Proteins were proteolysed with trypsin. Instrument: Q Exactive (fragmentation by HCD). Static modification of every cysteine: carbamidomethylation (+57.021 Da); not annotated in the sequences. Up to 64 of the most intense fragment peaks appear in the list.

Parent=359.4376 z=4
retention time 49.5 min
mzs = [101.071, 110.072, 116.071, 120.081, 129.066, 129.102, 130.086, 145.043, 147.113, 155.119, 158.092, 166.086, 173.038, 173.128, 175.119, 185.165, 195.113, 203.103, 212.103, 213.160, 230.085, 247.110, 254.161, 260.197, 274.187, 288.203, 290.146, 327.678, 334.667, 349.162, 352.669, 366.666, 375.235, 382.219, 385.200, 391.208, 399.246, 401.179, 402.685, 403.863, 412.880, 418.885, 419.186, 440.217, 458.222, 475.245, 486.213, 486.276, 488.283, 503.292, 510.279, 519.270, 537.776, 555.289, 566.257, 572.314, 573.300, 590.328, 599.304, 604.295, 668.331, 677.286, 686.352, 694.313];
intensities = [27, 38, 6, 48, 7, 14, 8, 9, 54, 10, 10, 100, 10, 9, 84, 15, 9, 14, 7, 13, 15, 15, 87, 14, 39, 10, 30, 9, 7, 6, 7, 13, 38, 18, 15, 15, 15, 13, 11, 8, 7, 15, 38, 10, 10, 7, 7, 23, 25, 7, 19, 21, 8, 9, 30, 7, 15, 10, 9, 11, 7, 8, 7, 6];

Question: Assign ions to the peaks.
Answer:
y1+	175.119
y2+	274.187
y3+	375.235
H immonium	110.072
Q immonium	101.071
y5-NH3+	573.300
b2+	247.110
b6++	366.666
y5+	590.328
y1-NH3+	158.092
int. PNHHL	599.304
y9-NH3++	537.776
y5-H2O+	572.314
y11++++	334.667
y4+	503.292
y11++	668.331
int. PNH	349.162

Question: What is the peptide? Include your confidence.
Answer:
- VM[Oxidation]PNHHLSQTVR	0.99
Likely also present: RPQQFEDR [z=3] - b2+ 254.161, y2+ 290.146, b3+ 382.219, y3+ 419.186, b4+ 510.279, y4+ 566.257, y5+ 694.313